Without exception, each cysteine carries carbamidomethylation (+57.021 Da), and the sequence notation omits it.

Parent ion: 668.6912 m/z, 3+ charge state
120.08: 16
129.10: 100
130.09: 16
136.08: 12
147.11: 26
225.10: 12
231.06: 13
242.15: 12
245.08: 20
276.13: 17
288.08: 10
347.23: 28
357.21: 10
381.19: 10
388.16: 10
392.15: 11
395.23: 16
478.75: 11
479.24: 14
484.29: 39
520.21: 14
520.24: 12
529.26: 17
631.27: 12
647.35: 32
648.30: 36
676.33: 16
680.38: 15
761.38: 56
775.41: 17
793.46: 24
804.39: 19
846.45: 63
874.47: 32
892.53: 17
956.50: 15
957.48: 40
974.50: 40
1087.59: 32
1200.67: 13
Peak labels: {"y1 +K": 147.11, "y3 +SL": 347.23, "y4 +H": 484.29, "y5 +Y": 647.35, "y6 +Q": 775.41, "y7 +A": 846.45, "y8 +Q": 974.50, "y9 +L": 1087.59, "y10 +L": 1200.67, "b4": 529.26, "b5 +F": 676.33, "b6 +Q": 804.39, "y1-NH3": 130.09, "y8-H2O": 956.50, "y8-NH3": 957.48, "y8-H2O++": 478.75, "y8-NH3++": 479.24, "a1": 129.10, "int HS": 225.10, "int QL": 242.15, "int DE": 245.08, "int FQ": 276.13, "int YHS": 388.16, "int DEF": 392.15, "int DEFQ": 520.21, "int KDEF": 520.24, "imm. F": 120.08, "imm. Y": 136.08}
Suggested sequence: (carb)-IKDEFQLLQAQYHSLK
Confidence: 0.99
Other possibilities: n/a
Mods: carbamylation on the N-terminus
Formula: C91H142N24O27
Calculated monoisotopic mass: 2003.0476 Da
Error: +2.1 ppm
Explained intensity: 73%
Protein match: TLE family member 5 (TLE5, Q08117)
Protein's organism: Homo sapiens
Observed mass: 2003.052 Da
Order not fixed by the main ion series: I1-E4, S14-L15

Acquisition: Sample organism: Homo sapiens. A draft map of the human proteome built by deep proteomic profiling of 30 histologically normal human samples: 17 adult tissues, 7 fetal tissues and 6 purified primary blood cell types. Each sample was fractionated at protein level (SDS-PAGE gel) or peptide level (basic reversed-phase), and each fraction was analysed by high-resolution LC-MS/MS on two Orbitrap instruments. Digestion: trypsin. Fragmentation mode: HCD.